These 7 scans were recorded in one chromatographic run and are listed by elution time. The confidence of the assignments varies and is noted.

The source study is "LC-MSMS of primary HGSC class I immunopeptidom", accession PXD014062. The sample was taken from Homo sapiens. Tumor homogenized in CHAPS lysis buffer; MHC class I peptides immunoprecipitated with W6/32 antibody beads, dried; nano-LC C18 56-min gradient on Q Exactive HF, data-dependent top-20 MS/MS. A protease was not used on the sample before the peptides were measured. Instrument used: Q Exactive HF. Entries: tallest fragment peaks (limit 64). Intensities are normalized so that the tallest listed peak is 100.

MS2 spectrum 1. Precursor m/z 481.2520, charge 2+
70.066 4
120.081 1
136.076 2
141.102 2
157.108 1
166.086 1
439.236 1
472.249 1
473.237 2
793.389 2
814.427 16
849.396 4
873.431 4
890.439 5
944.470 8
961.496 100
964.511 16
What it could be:
1. APRNRGSGF: 80%
2. something else: 20%
Neutral mass: 960.489 Da
Fragment assignments: 961.496: precursor; 873.431: y8-NH3; 70.066: immonium P; 141.102: a2; 472.249: precursor-H2O^2; 120.081: immonium F; 439.236: b4; 166.086: y1

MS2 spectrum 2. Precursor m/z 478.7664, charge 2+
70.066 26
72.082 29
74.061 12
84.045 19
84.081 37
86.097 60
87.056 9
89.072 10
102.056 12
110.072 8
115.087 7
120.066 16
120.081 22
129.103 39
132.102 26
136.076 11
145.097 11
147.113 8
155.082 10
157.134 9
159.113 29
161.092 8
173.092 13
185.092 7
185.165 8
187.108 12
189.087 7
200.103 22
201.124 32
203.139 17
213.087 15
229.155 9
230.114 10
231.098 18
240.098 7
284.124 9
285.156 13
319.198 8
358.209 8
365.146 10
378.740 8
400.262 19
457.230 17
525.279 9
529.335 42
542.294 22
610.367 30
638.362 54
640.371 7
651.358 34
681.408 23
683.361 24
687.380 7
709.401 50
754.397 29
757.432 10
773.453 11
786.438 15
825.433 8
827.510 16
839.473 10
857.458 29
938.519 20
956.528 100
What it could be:
1. AQQRAQAAL: 50%
2. something else: 50%
Neutral mass: 955.518 Da
Fragment assignments: 956.528: precursor; 86.097: immonium L/I; 754.397: b7; 132.102: y1; 683.361: b6; 200.103: b2; 84.045: immonium Q-NH3; 203.139: y2; 757.432: y7; 825.433: b8

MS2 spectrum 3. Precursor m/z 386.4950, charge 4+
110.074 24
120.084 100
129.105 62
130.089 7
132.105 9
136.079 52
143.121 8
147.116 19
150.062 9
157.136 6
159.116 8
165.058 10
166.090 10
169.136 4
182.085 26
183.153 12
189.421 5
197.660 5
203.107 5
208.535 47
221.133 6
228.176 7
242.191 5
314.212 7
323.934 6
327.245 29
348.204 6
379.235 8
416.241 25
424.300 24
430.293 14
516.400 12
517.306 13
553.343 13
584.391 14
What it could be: no peptide assigned
Neutral mass: 1541.951 Da

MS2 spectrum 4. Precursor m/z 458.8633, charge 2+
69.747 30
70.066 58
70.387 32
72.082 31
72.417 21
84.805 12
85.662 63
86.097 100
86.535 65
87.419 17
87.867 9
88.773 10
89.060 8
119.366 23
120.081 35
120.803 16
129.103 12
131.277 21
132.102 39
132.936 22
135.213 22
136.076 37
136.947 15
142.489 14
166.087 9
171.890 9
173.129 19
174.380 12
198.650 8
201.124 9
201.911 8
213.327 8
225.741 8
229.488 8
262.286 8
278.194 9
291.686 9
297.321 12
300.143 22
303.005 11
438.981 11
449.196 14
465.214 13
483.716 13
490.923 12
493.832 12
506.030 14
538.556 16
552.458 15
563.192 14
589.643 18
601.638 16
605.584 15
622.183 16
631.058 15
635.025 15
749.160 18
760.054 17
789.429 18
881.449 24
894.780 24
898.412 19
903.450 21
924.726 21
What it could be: unknown
Neutral mass: 915.712 Da

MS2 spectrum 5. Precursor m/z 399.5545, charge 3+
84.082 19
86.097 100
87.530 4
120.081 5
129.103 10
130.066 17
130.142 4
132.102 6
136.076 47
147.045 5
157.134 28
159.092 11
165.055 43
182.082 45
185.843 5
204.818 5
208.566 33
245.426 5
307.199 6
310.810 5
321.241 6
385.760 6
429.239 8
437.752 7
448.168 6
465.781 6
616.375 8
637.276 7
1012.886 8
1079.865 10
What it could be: unassigned
Neutral mass: 1195.642 Da

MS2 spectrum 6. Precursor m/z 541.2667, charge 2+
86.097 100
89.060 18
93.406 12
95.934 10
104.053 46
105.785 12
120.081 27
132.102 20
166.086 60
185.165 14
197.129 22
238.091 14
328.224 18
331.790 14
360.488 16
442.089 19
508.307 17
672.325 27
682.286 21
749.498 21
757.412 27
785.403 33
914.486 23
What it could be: none found
Neutral mass: 1080.519 Da

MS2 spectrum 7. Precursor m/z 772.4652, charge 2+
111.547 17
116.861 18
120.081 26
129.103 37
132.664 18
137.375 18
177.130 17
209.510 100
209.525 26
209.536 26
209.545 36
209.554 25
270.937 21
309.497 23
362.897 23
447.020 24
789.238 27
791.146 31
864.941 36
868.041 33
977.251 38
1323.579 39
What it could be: no peptide assigned
Neutral mass: 1542.916 Da